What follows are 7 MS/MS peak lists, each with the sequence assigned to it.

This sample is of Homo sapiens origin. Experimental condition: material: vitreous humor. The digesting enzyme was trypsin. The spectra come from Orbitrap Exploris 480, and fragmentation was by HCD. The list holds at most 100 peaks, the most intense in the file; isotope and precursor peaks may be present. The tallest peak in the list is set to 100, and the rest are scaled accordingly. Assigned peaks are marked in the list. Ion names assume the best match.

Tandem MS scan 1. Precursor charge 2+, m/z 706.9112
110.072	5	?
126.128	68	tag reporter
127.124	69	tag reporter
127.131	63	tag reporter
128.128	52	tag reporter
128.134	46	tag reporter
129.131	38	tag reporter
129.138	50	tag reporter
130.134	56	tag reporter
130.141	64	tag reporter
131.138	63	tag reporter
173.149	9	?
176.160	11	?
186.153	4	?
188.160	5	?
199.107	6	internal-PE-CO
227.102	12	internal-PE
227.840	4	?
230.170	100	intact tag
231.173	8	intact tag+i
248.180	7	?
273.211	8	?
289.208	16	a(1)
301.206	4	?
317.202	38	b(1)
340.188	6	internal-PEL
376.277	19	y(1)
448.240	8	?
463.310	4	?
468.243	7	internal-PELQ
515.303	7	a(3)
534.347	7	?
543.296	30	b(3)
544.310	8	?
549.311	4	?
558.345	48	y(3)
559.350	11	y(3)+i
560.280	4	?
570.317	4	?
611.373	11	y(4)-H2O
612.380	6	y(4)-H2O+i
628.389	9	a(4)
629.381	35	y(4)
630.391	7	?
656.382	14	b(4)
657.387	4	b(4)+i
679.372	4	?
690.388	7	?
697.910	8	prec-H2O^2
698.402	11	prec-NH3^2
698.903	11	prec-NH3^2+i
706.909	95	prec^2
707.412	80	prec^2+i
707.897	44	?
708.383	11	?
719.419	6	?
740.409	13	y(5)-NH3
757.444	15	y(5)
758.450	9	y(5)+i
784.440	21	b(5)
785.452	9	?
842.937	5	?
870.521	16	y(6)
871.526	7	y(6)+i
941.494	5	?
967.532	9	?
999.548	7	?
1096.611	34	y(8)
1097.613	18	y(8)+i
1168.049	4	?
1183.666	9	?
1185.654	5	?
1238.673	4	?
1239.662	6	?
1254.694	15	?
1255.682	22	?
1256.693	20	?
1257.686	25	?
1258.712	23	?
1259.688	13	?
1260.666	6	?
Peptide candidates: {"[TMT6plex]-SPELQAE[Dehydrated]AK[TMT6plex]": "fairly high"}
Share of listed intensity explained: 78%
From protein: Apolipoprotein A-II (APOA2, P02652)
Position in protein: 54-62

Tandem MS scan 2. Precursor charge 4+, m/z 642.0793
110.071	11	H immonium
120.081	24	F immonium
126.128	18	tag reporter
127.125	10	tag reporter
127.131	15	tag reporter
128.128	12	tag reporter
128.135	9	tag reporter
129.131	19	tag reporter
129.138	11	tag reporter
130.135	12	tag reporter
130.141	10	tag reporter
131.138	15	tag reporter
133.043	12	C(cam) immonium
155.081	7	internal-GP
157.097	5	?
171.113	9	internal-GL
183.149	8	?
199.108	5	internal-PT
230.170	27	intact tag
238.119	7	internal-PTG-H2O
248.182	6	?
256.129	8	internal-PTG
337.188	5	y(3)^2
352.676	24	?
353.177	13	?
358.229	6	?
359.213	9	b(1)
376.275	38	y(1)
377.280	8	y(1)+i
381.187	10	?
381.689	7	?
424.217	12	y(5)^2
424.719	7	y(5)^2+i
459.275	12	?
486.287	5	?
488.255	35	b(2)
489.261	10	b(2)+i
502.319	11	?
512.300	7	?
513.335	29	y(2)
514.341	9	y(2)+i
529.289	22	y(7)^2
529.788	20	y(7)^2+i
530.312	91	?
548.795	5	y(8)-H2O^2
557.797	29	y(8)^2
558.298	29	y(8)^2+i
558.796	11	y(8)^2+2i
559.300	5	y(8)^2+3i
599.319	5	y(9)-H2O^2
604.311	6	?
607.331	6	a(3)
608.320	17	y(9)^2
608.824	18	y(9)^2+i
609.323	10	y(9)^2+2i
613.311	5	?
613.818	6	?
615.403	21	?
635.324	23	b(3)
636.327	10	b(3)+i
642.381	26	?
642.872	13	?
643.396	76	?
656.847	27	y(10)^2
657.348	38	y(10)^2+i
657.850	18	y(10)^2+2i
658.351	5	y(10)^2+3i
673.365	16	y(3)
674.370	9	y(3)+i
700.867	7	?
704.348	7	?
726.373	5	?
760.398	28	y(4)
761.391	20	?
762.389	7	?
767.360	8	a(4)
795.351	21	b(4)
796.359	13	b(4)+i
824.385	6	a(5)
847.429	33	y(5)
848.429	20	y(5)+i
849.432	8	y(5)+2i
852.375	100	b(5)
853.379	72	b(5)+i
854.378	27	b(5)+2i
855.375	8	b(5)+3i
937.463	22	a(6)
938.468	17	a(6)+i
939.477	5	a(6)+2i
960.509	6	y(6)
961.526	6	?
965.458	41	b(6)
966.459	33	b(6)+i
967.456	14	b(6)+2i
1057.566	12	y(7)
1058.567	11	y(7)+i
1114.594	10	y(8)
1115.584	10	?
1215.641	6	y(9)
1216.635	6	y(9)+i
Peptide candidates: {"[TMT6plex]-EEFC[Carbamidomethyl]GLLSSPTGPLSSC[Carbamidomethyl]HK[TMT6plex] with an M+1 precursor": "high"}
Share of listed intensity explained: 75%
From protein: IgGFc-binding protein (FCGBP, Q9Y6R7)

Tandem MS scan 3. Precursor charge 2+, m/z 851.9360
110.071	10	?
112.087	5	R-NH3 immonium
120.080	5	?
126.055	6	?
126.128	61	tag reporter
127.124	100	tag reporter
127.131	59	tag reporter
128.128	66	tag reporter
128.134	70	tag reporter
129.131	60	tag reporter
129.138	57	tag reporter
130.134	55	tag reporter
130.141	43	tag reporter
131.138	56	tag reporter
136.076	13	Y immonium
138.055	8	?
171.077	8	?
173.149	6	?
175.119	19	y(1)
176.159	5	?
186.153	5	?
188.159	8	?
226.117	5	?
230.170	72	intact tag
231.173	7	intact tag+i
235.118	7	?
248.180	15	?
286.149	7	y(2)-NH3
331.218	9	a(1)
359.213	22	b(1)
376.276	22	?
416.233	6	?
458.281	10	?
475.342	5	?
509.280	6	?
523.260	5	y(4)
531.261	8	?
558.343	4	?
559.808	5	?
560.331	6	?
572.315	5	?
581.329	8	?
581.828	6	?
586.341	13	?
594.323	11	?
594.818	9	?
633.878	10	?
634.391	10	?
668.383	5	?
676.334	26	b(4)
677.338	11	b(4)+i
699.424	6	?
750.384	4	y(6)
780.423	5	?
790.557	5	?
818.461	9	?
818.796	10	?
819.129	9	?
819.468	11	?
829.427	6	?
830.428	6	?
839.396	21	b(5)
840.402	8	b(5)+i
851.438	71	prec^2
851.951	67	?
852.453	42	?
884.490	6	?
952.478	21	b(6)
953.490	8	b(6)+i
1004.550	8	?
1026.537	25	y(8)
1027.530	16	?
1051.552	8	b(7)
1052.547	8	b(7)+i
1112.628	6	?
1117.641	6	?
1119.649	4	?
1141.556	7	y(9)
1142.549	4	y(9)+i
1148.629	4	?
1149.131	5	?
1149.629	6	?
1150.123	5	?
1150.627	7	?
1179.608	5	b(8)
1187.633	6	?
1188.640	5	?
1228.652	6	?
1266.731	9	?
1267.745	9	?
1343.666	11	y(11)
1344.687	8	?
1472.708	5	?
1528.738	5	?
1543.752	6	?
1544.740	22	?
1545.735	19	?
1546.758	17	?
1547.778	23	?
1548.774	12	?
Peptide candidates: {"[TMT6plex]-ETTDYLVQGYQR with an M+1 precursor": "high"}
Share of listed intensity explained: 62%
From protein: C3 and PZP-like alpha-2-macroglobulin domain-containing protein 8 (CPAMD8, Q8IZJ3)
Position in protein: 1175-1186

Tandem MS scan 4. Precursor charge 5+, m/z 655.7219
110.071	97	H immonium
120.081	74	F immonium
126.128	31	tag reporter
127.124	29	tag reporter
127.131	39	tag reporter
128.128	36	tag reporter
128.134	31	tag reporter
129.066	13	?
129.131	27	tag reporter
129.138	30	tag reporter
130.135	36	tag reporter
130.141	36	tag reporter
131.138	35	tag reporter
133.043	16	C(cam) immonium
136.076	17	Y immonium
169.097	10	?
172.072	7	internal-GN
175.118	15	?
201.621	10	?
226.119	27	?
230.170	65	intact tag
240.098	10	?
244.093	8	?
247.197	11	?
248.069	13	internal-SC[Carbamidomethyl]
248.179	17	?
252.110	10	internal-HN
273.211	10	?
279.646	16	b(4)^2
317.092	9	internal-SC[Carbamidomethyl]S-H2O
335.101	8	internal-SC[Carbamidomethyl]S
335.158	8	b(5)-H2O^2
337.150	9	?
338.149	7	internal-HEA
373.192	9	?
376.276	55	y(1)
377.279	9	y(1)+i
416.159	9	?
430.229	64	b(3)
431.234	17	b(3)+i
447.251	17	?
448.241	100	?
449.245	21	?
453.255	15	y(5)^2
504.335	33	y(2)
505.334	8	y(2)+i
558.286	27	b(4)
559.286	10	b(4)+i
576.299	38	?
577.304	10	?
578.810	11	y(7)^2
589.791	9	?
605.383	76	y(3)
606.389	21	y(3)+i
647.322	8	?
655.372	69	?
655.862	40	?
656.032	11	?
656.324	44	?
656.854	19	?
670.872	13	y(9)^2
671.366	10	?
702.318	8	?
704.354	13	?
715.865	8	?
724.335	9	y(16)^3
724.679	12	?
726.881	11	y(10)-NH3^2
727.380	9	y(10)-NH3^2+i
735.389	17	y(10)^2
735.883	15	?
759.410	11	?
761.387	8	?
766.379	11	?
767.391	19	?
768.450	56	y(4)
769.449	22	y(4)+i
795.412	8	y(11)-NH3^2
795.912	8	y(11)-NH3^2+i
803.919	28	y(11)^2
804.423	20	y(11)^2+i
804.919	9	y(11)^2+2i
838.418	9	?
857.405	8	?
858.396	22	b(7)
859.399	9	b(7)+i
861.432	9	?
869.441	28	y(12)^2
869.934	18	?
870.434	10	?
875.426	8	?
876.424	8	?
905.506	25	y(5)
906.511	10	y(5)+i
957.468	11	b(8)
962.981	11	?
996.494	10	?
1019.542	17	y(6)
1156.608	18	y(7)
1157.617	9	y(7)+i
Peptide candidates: {"SRWQEGNVFSC[Carbamidomethyl]SVMHEALHNHYTQK[TMT6plex]": "fairly high"}
Share of listed intensity explained: 65%
From protein: Immunoglobulin heavy constant gamma 4 (IGHG4, P01861)
Position in protein: 295-319

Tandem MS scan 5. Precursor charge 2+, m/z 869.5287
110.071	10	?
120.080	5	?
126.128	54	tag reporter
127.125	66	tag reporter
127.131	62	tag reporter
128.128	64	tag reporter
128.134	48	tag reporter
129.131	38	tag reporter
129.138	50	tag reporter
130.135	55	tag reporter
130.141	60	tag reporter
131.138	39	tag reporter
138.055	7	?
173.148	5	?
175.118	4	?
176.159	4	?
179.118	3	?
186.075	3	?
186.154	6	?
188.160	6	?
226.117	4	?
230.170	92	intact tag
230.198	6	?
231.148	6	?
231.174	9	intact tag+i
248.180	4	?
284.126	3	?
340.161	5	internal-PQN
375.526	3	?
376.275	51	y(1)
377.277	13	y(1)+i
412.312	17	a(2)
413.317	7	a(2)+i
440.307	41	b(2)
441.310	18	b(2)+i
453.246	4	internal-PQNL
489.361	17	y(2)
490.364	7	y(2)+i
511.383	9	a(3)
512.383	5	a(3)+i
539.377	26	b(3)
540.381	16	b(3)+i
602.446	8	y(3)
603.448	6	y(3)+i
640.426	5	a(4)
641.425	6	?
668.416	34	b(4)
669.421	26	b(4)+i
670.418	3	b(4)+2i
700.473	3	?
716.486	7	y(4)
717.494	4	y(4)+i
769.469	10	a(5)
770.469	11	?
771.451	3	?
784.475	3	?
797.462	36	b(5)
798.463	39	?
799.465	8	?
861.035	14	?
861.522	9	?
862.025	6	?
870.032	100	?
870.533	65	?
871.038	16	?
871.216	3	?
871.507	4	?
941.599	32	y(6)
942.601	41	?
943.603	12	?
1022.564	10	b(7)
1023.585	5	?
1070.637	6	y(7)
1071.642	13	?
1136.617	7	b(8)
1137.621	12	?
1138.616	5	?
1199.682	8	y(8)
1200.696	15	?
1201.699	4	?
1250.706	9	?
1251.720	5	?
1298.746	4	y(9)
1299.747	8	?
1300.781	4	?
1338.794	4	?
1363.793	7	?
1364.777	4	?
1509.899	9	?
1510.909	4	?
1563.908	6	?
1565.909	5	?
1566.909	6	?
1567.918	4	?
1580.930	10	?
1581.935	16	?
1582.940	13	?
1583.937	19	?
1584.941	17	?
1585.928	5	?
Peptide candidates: {"[TMT6plex]-PLVEEPQNLIK[TMT6plex]": "high"}
Share of listed intensity explained: 63%
From protein: Albumin (ALB, P02768)
Position in protein: 403-413

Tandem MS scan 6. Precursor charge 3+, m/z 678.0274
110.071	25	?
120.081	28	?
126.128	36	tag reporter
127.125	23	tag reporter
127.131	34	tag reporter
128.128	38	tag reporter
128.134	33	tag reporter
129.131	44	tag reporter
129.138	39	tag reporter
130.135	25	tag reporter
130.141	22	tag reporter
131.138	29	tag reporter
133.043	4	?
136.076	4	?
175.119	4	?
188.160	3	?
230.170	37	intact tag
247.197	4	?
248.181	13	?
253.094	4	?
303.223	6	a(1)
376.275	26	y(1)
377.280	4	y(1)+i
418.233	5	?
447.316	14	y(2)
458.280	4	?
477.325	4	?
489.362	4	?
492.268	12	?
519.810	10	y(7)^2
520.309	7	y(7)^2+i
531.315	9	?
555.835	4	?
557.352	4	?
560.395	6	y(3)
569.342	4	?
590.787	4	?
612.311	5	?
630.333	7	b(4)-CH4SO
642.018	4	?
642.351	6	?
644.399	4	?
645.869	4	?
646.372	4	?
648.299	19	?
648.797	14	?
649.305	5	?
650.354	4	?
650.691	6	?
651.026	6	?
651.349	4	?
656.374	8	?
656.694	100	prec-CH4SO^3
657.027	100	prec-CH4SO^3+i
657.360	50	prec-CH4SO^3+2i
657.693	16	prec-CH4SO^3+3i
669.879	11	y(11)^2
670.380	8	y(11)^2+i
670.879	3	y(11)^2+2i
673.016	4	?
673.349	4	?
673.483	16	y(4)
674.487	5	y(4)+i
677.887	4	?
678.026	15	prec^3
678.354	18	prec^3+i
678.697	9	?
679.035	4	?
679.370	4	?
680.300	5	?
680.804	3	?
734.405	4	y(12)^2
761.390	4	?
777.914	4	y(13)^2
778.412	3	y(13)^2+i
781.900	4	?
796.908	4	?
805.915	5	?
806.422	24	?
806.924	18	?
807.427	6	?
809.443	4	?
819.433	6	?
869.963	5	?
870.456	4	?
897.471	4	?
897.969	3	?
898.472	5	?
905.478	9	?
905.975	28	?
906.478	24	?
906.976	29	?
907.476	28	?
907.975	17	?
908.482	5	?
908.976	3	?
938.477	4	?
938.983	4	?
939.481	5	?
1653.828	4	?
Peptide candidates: {"[TMT6plex]-TM[Oxidation]SEVGGSVEDLIAK[TMT6plex] with a sodium ion in place of a proton (+21.982 Da) (unlocalised)": "fairly high"}
From protein: Cathepsin D (CTSD, P07339)
Position in protein: 35-49

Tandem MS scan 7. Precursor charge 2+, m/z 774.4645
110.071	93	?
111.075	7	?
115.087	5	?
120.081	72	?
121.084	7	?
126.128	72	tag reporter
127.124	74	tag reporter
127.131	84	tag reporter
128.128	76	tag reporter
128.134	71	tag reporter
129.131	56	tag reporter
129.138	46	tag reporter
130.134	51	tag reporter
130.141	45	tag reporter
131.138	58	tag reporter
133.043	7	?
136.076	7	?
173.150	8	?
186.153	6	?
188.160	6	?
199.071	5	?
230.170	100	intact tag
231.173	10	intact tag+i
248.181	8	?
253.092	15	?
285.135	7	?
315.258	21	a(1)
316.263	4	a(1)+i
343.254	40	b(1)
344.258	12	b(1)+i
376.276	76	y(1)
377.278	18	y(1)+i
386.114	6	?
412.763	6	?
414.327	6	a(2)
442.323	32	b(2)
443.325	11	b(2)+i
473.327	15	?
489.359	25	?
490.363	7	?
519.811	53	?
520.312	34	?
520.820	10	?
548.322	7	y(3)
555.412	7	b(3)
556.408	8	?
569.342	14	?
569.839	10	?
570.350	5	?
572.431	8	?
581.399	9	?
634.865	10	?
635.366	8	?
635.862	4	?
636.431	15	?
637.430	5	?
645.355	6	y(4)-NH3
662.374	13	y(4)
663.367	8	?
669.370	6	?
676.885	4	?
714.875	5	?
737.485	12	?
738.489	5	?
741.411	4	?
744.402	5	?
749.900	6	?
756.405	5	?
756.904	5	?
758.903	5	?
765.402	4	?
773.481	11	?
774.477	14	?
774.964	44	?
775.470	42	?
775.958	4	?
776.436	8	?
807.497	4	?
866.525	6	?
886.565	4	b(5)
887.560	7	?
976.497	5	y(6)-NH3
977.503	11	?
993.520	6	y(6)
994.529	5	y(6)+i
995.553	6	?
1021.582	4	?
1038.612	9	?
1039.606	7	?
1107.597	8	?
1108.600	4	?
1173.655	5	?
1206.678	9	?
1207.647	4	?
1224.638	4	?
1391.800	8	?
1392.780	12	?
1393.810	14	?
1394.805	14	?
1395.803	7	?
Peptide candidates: {"[TMT6plex]-LVIW[Dioxidation]INGDK[TMT6plex]": "fairly high"}
Share of listed intensity explained: 54%
From protein: Maltose/maltodextrin-binding periplasmic protein (malE, P0AEX9)
Position in protein: 33-41